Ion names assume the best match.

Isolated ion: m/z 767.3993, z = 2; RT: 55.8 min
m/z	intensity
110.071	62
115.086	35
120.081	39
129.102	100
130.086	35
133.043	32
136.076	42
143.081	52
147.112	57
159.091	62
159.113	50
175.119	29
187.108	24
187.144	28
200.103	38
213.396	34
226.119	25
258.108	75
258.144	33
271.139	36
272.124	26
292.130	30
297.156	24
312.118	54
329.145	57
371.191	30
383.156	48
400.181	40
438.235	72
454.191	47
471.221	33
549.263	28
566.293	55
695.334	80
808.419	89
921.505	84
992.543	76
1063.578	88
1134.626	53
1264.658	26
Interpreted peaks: y1 147.112; y3 438.235; y4 566.293; y5 695.334; y6 808.419; y7 921.505; y8 992.543; y9 1063.578; y10 1134.626; b2 143.081; b3 271.139; b4 400.181; b5 471.221; y1-H2O 129.102; y1-NH3 130.086; y2-NH3 258.144; y4-NH3 549.263; b4-NH3 383.156; b5-NH3 454.191; a2 115.086; internal AQ 200.103; internal QE 258.108; internal EAA 272.124; internal QY 292.130; internal AQE 329.145; internal IEQ 371.191; Y immonium 136.076
Suggested sequence: AAQEAAAIIEQYQK
Conf.: 99%
Runners-up: nothing close
Modified residues: none; Monoisotopic mass: 1532.7835 Da; Mass error: +0.4 ppm; Share of listed intensity explained: 75%; Backbone bonds with an ion: 11 of 13; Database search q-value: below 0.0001; Observed mass: 1532.784 Da; Residues whose order the peaks leave open: Y12-Q13

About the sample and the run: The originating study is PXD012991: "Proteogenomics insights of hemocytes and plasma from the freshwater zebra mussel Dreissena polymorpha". Sample from Dreissena polymorpha. Proteins run briefly into SDS-PAGE, excised as a single band, trypsin digested; peptides analysed by LC-MS/MS on a Q Exactive HF. The protease used was trypsin.